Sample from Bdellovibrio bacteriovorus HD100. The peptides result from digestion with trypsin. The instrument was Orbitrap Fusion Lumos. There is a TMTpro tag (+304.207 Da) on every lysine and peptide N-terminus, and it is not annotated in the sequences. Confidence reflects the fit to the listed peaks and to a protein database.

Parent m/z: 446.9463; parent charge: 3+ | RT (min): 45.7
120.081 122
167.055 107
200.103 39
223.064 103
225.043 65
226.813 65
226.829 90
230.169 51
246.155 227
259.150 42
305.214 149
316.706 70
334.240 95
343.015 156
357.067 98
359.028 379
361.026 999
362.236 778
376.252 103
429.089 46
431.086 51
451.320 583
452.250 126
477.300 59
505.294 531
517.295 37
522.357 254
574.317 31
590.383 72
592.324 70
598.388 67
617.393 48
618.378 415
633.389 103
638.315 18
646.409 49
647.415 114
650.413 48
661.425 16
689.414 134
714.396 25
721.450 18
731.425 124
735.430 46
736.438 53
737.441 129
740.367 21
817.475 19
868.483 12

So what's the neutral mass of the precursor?
In daltons, 1337.817, from (m/z − 1.00728) × 3.

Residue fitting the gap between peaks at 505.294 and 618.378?
Observed difference: 113.084. Matching residue: leucine or isoleucine (L/I). Residue mass: 113.084.

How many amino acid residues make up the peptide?
Residues: 7.

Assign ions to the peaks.
451.320 y1 +K
522.357 y2 +A
650.413 y3 +Q
721.450 y4 +A
376.252 b1 +A
505.294 b2 +E
618.378 b3 +I
689.414 b4 +A
817.475 b5 +Q
633.389 y3-NH3
477.300 a2
590.383 a3
305.214 whole tag

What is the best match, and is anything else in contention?
AEIAQAK (99%)

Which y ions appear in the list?
y1, y2, y3 and y4.

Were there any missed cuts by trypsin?
It has none.

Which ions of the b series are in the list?
b1, b2, b3, b4 and b5.